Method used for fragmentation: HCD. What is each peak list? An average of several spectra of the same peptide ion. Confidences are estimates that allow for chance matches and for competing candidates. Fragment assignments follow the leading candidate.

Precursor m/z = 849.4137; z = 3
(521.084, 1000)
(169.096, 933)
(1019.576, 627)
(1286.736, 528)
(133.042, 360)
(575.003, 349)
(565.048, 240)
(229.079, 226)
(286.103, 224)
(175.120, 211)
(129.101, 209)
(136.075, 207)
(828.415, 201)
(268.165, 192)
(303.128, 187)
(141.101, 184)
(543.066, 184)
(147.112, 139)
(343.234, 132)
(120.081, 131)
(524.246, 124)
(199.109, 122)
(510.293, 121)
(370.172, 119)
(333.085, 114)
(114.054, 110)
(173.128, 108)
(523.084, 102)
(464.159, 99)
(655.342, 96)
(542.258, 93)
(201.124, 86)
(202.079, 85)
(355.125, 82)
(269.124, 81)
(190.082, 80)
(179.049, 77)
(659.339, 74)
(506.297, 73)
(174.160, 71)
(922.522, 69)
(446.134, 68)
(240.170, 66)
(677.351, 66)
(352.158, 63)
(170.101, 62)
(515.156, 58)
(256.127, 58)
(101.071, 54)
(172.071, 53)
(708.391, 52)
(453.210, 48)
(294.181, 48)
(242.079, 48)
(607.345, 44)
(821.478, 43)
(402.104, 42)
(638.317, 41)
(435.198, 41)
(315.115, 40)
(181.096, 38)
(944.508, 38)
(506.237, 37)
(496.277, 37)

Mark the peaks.
  114.05 b1
  129.10 y1-H2O
  133.04 immonium C(cam)
  136.08 immonium Y
  147.11 y1
  229.08 b2
  268.17 internal PAV
  269.12 internal PGN
  286.10 b3
  315.12 internal C[+57.0215]PG
  333.09 internal DGC[+57.0215]
  343.23 y3
  370.17 internal PGNT
  446.13 b4
  506.30 y4
  510.29 y9^2
  542.26 internal PGNTTA
  607.35 y5
  677.35 internal PTITTY
  708.39 y6
  821.48 y7
  922.52 y8
  1019.58 y9
  1286.74 y12

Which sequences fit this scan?
[+42.0106]-ADGC[+57.0215]C[+57.0215]PGNTTAIPAVPTITTYPVK, 99%

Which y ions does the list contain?
y1, y3, y4, y5, y6, y7, y8, y9 and y12.

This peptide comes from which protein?
Keratin-associated protein 29-1 (KRTAP29-1, A8MX34), residues 2 to 25.

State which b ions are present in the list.
b1, b2, b3 and b4.